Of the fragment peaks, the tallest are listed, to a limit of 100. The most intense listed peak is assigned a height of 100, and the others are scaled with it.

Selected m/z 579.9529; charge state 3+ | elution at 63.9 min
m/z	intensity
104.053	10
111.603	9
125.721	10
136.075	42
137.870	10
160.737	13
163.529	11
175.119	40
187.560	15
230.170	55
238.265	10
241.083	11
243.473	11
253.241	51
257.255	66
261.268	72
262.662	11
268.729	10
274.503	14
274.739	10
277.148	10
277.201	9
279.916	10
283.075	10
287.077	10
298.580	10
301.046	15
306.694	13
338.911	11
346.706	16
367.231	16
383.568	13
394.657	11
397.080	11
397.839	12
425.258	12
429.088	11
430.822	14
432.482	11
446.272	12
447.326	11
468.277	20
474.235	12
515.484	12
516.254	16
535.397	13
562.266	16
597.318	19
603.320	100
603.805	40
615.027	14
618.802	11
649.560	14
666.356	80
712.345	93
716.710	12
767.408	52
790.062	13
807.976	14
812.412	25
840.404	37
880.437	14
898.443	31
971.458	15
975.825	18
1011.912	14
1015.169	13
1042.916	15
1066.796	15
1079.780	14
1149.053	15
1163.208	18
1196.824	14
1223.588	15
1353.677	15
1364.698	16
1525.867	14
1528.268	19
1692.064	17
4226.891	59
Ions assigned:
* 175.119 = y1
* 446.272 = y4
* 666.356 = y6
* 767.408 = y7
* 898.443 = y8
* 367.231 = b1
* 468.277 = b2
* 597.318 = b3
* 712.345 = b4
* 840.404 = b5
* 880.437 = y8-H2O
* 562.266 = y10-H2O²⁺
* 812.412 = a5
* 104.053 = imm(M)
* 136.075 = imm(Y)
* 230.170 = whole tag
ID: (tmt)-HTEDQMTGYVATR
Confidence in the match: very high
Modified residues: a TMT 6/10/11-plex tag on the N-terminus
Chemical formula: C70[13C]4H117N20[15N]O25S
Order not fixed by the main ion series: G8-Y9, V10-T12

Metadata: This one is from Mytilus galloprovincialis. Recorded for this sample: run type: fraction series; material: gills; mixed conditions: control, solvent control (acetone) and TDCPP 10 µg/L at 7 and 28 days; extract: high pH reversed-phase peptide fraction; fraction: fraction 2. The peptides come from proteins digested with trypsin. The spectra were recorded on LTQ Orbitrap Elite.